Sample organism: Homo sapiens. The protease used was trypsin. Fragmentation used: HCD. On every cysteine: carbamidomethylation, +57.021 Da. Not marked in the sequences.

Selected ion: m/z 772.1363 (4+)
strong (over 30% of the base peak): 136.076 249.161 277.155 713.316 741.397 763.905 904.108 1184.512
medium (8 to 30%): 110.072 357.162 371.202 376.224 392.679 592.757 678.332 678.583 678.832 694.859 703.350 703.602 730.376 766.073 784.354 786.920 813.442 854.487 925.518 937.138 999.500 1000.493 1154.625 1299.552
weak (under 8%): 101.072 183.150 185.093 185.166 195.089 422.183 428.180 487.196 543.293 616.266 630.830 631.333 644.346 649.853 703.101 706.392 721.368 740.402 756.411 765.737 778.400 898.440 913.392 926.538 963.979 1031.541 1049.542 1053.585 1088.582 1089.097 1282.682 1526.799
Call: YIVPSQDLRPYKVNIDPSSEAPGHSCR (probable, 90%)
Formula: C134H209N39O43S | Precursor mass error: +2.4 ppm | Matched intensity: 64% | Cleavages seen: 9 of 26 | Species: Homo sapiens | Measured neutral mass: 3084.516 Da
Ion assignments: y3 422.183, y5 616.266, y6 713.316, y6^2+ 357.162, y7 784.354, y7^2+ 392.679, y8 913.392, y11 1184.512, y11^2+ 592.757, y12 1299.552, y24^3+ 904.108, y24^4+ 678.332, y25^3+ 937.138, y25^4+ 703.101, b2 277.155, b3 376.224, a2 249.161, internal PS 185.093, internal GH 195.089, internal PSQD 428.180, imm Q 101.072, imm H 110.072, imm Y 136.076, y24^4+ isotope 678.583, y24^4+ 2nd isotope 678.832, y25^4+ isotope 703.350, y25^4+ 2nd isotope 703.602